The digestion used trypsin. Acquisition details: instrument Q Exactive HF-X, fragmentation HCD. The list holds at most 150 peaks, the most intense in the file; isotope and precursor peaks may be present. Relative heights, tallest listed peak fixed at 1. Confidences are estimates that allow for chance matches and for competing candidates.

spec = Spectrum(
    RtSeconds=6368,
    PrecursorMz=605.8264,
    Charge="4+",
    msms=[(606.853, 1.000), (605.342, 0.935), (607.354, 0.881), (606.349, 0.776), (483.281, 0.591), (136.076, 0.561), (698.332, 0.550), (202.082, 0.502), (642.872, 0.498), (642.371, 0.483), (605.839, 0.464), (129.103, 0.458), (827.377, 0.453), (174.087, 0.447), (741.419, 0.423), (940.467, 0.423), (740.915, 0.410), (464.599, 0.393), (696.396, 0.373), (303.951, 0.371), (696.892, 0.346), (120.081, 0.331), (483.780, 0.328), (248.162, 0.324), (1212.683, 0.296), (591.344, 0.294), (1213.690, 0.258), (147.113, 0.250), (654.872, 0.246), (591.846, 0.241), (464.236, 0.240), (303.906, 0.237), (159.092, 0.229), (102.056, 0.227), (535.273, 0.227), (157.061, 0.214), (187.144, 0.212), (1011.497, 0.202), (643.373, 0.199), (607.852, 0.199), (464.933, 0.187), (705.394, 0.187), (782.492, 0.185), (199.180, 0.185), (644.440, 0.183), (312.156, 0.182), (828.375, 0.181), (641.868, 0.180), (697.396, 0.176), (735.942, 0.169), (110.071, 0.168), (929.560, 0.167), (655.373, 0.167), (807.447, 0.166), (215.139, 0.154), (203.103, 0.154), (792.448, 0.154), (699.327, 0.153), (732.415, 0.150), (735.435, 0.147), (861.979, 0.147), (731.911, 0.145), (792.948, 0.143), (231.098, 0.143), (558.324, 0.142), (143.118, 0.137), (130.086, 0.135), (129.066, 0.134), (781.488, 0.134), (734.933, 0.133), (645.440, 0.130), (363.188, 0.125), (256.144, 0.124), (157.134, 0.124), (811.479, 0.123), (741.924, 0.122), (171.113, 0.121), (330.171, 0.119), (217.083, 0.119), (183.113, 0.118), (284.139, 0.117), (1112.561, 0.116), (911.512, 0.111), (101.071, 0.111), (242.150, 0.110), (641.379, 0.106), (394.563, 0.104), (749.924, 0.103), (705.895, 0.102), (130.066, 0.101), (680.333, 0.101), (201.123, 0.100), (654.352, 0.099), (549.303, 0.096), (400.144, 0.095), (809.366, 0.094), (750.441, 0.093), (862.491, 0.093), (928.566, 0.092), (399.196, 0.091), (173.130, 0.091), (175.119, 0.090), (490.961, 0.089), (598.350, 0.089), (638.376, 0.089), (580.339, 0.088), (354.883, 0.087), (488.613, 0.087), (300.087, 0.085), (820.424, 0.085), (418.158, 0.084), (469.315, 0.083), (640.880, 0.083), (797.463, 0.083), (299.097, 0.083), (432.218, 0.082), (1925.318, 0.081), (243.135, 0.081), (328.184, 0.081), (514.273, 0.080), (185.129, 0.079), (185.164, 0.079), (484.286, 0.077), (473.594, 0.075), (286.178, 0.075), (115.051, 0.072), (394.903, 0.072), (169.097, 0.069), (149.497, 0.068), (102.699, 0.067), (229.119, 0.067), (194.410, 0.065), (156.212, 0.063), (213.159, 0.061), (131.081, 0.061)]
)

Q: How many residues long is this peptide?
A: Peptide length = 23 residues.

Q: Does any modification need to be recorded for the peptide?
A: Negative.

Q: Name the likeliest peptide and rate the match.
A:
- RKDGLALGPGPFVTALEYATDTK [99%]

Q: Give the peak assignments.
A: 102.056 E immonium, 120.081 F immonium, 129.103 y(1)-H2O, 130.086 y(1)-NH3, 136.076 Y immonium, 147.113 y(1), 242.150 internal GLA, 248.162 y(2), 286.178 internal TAL, 363.188 y(3), 464.236 y(4), 483.281 b(10)^2, 483.780 b(10)^2 13C, 484.286 b(10)^2 13C2, 535.273 y(5), 641.379 b(6), 654.872 b(13)^2, 655.373 b(13)^2 13C, 680.333 y(6)-H2O, 696.396 b(14)-H2O^2, 696.892 b(14)-H2O^2 13C, 697.396 b(14)-H2O^2 13C2, 698.332 y(6), 705.394 b(14)^2, 705.895 b(14)^2 13C, 731.911 b(15)-H2O^2, 732.415 b(15)-NH3^2, 740.915 b(15)^2, 741.419 b(15)^2 13C, 741.924 b(15)^2 13C2, 797.463 b(16)^2, 809.366 y(7)-H2O, 811.479 b(8), 827.377 y(7), 828.375 y(7) 13C, 861.979 b(17)^2, 940.467 y(8), 1011.497 y(9), 1112.561 y(10)

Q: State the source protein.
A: Haloacid dehalogenase-like hydrolase domain-containing protein 2 (Hdhd2, Q3UGR5), residues 151 to 173.

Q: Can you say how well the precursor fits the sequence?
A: Calculated m/z 605.8260 implies an error of +0.7 ppm.

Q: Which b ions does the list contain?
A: b6, b8, b10, b13, b14, b15, b16 and b17.